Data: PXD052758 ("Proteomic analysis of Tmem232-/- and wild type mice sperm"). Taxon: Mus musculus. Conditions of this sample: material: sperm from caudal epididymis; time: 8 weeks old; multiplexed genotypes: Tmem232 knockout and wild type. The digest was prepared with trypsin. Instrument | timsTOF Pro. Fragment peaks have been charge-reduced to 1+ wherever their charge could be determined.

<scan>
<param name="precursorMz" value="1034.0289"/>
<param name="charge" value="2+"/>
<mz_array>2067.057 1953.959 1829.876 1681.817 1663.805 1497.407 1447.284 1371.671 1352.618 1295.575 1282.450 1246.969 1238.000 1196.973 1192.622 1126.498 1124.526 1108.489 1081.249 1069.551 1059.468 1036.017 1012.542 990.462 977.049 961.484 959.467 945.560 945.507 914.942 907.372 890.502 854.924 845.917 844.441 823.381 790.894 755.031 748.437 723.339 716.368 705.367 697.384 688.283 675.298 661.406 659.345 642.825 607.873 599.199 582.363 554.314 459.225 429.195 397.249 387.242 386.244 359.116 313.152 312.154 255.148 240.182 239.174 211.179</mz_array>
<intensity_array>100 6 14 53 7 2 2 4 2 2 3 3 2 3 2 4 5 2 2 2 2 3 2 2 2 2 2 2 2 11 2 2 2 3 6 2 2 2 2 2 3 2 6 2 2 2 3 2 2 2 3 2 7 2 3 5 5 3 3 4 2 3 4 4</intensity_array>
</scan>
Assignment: [+26.0157]-IVFPVDFVTGDKFDENAK
Estimated confidence: uncertain
Close rivals: n/a
Observed mass: 2066.043 Da
Assignments: {"y6": 723.34, "y10": 1124.53, "y15": 1681.82, "y16++": 914.94, "b2": 239.17, "b3": 386.24, "b5": 582.36, "b6": 697.38, "y15-H2O": 1663.81, "a2": 211.18, "precursor": 2067.06, "internal PVD": 312.15, "internal FPVD": 459.23, "internal PVDFVT": 659.35}